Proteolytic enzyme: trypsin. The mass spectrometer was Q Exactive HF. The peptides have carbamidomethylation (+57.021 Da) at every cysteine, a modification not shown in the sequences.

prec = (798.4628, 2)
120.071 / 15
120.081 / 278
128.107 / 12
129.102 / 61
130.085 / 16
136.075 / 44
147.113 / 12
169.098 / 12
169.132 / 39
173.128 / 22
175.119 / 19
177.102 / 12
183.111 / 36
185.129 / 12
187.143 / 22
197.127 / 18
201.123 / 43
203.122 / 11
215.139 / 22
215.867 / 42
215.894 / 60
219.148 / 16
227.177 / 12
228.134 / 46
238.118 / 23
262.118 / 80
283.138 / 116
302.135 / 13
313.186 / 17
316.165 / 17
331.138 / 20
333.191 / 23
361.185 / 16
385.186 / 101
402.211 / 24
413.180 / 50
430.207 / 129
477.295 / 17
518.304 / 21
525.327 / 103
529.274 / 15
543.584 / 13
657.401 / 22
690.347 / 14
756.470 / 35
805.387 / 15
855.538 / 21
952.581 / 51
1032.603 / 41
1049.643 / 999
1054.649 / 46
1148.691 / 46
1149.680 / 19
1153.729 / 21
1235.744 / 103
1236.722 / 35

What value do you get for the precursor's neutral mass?
Evaluating 2 × (m/z − 1.00728) gives 1594.911 Da.

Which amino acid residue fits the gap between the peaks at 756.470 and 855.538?
Gap 99.068: valine (V), residue mass 99.068.

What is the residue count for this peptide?
Peptide length = 16 residues.

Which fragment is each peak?
120.081,imm(F)
169.132,internal VP-CO
175.119,y1
197.127,internal VP
228.134,internal NL
262.118,b3
333.191,a4
361.185,b4
430.207,b5-H2O
525.327,y10++
529.274,b6-H2O
657.401,y6
756.470,y7
855.538,y8
1049.643,y10
1235.744,y12

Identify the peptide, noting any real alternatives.
GGFVSVPPVVAANLLR
How sure: probable, 90%

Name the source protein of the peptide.
UDP-N-acetylglucosamine--N-acetylmuramyl-(pentapeptide) pyrophosphoryl-undecaprenol N-acetylglucosamine transferase (murG, Q8DVE2), residues 103 to 118.

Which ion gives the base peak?
The ion y10 accounts for m/z 1049.643: the last 10 residues (PPVVAANLLR), charge 1+.

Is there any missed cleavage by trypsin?
None present.